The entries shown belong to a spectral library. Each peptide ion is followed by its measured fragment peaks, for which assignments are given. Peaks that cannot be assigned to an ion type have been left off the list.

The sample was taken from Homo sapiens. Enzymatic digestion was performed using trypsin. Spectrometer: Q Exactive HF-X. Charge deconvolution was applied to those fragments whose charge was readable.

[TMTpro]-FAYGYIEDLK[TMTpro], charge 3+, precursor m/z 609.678
120.081 44 immonium F
136.076 917 immonium Y
193.097 44 internal-YG-CO
215.139 45 internal-IE-CO
221.093 17 internal-YG
227.067 18 internal-ED-H2O
243.134 51 internal-IE
245.077 45 internal-ED
305.215 94 whole tag
340.151 11 internal-IED-H2O
358.161 61 internal-IED
424.288 54 a1
451.320 659 y1
452.284 184 b1
495.324 15 a2
523.322 289 b2
564.405 245 y2
658.390 52 a3
679.431 208 y3
686.384 212 b3
715.411 11 a4
743.406 999 b4
790.466 25 y4-H2O
808.475 158 y4
878.474 110 a5
906.469 216 b5
Match confidence: very high

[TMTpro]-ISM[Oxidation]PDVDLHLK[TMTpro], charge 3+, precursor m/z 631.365
110.072 999 immonium H
185.092 30 internal-PD-CO
213.087 167 internal-PD
223.156 99 internal-LH-CO
251.151 180 internal-LH
305.214 178 whole tag
312.156 31 internal-PDV
364.235 46 internal-LHL
390.304 107 a1
418.299 250 b1
427.183 199 internal-PDVD
451.321 646 y1
487.322 37 b2-H2O
505.332 150 b2
564.405 650 y2
588.369 172 b3-CH4SO
634.357 49 b3-H2O
652.367 282 b3
701.465 462 y3
800.449 153 b5-CH4SO
814.550 125 y4
864.447 60 b5
899.518 32 b6-CH4SO
929.576 47 y5
1014.545 338 b7-CH4SO
1028.644 28 y6
1078.545 152 b7
1127.628 139 b8-CH4SO
1191.626 64 b8
Match confidence: very high

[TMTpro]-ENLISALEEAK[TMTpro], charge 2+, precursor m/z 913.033
228.135 31 internal-NL
272.161 29 internal-ISA
305.214 267 whole tag
406.262 106 a1
434.257 435 b1
451.320 622 y1
520.306 76 a2
522.358 480 y2
548.301 596 b2
633.390 491 a3
651.401 350 y3
661.385 999 b3
746.474 144 a4
762.436 34 y4-H2O
774.469 772 b4
780.443 331 y4
843.490 136 b5-H2O
861.501 413 b5
893.527 274 y5
932.538 359 b6
964.566 221 y6
1017.627 35 a7
1033.586 55 y7-H2O
1045.623 335 b7
1051.597 613 y7
1146.667 32 y8-H2O
1164.681 185 y8
1174.666 271 b8
1277.766 42 y9
1303.709 240 b9
1374.745 152 b10
1391.810 67 y10
Match confidence: very high

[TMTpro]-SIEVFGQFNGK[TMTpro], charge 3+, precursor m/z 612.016
120.081 999 immonium F
305.214 388 whole tag
392.247 83 b1
451.320 569 y1
505.331 86 b2
508.343 157 y2
622.384 121 y3
634.374 442 b3
705.448 75 a4
733.443 353 b4
769.452 74 y4
Match confidence: very high

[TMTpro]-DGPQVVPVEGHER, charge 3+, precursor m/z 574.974
110.072 126 immonium H
158.093 14 y1-NH3
169.134 146 internal-VP-CO
175.119 139 y1
195.088 36 internal-GH
197.129 55 internal-VP
226.119 54 internal-PQ
267.109 25 internal-HE
283.138 22 internal-GPQ
304.162 20 y2
305.214 44 whole tag
306.120 20 internal-EGH-H2O
324.130 48 internal-EGH
326.171 15 internal-PVE
420.242 134 b1
424.194 25 y3-NH3
441.221 17 y3
453.173 17 internal-EGHE
477.264 482 b2
481.216 34 y4-NH3
498.243 189 y4
520.252 54 internal-PVEGH
556.306 25 b3-H2O
609.275 18 y5-H2O
610.257 24 y5-NH3
627.285 168 y5
649.295 59 internal-PVEGHE
674.381 128 a4
684.364 50 b4-H2O
701.373 20 b11-H2O^2
702.375 868 b4
726.354 122 y6
773.449 102 a5
801.444 237 b5
805.396 20 y7-H2O
806.381 81 y7-NH3
823.407 999 y7
900.513 27 b6
922.475 85 y8
1021.544 29 y9
Match confidence: very high

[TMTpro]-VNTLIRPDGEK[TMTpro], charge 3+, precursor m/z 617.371
112.087 80 immonium R-NH3
305.214 426 whole tag
376.288 177 a1
404.283 430 b1
451.320 369 y1
501.326 154 b6^2
518.326 212 b2
601.366 72 b3-H2O
619.374 519 b3
637.385 633 y3
704.461 114 a4
732.457 425 b4
752.409 96 y4
845.539 166 b5
849.464 583 y5
984.620 67 b6-NH3
988.539 123 y6-NH3
1213.724 775 b8
1446.821 105 y10
1850.098 999 parent
Match confidence: very high